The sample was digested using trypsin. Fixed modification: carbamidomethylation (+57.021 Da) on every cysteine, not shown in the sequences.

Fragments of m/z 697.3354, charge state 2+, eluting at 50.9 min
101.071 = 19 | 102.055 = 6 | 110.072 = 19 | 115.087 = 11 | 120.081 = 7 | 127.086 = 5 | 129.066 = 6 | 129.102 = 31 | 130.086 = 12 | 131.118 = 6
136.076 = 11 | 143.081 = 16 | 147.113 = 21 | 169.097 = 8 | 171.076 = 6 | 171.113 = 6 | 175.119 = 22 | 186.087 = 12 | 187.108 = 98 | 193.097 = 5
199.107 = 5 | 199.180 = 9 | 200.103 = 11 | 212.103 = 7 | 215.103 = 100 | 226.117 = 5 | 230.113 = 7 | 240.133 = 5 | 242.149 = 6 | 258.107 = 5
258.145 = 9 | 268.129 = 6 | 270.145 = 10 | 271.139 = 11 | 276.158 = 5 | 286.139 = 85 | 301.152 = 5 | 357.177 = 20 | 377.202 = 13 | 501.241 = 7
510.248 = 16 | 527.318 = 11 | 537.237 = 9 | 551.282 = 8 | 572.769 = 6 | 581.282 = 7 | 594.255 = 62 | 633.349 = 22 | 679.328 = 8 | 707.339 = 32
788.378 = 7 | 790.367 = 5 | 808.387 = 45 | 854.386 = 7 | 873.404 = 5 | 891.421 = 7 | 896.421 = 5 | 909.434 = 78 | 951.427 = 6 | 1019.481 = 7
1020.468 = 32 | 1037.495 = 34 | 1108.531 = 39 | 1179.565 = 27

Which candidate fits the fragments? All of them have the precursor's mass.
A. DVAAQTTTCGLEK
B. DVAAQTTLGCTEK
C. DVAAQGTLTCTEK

The peptide is DVAAQTTLGCTEK (B).

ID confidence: 0.99
Annotation:
ion	m/z
y1	147.113
y2	276.158
y3	377.202
y4	537.237
y5	594.255
y6	707.339
y7	808.387
y8	909.434
y9	1037.495
y10	1108.531
y11	1179.565
b2	215.103
b3	286.139
b4	357.177
y1-H2O	129.102
y1-NH3	130.086
y8-H2O	891.421
y9-H2O	1019.481
y9-NH3	1020.468
y9-H2O++	510.248
y11-H2O++	581.282
b3-H2O	268.129
a2	187.108
a3	258.145
AA-CO internal	115.087
AA internal	143.081
VA internal	171.113
AQ internal	200.103
QT-H2O internal	212.103
QT internal	230.113
VAA internal	242.149
AAQ internal	271.139
AQT internal	301.152
imm Q	101.071
imm E	102.055